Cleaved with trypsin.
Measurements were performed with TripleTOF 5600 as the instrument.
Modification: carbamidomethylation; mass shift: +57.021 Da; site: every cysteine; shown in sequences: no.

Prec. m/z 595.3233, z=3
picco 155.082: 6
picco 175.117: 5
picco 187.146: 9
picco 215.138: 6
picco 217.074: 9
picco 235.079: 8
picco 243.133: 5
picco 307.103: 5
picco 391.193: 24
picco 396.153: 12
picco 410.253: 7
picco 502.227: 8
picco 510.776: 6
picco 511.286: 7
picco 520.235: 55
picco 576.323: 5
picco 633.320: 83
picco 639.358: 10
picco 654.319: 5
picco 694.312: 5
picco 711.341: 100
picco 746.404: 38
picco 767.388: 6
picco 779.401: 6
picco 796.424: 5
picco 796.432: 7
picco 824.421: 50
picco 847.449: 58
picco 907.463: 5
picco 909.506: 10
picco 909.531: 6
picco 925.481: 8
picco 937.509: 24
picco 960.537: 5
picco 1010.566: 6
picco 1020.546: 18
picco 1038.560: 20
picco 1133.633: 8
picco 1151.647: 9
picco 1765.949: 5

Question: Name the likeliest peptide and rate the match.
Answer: GPVREGDILTLLESER
Match confidence: very high

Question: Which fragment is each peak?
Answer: y1+ at 175.117 | y3+ at 391.193 | y4+ at 520.235 | y5+ at 633.320 | y6+ at 746.404 | y7+ at 847.449 | y8+ at 960.537 | b2+ at 155.082 | b4+ at 410.253 | b7+ at 711.341 | b8+ at 824.421 | b9+ at 937.509 | b10+ at 1038.560 | b11+ at 1151.647 | b11++ at 576.323 | y4-H2O+ at 502.227 | b7-NH3+ at 694.312 | b10-H2O+ at 1020.546 | b10-H2O++ at 510.776 | b11-H2O+ at 1133.633 | b15-H2O++ at 796.424 | a8+ at 796.432 | a10+ at 1010.566 | internal LT at 215.138 | internal LE at 243.133 | internal PVREGD at 654.319

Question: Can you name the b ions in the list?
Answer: b2, b4, b7, b8, b9, b10 and b11.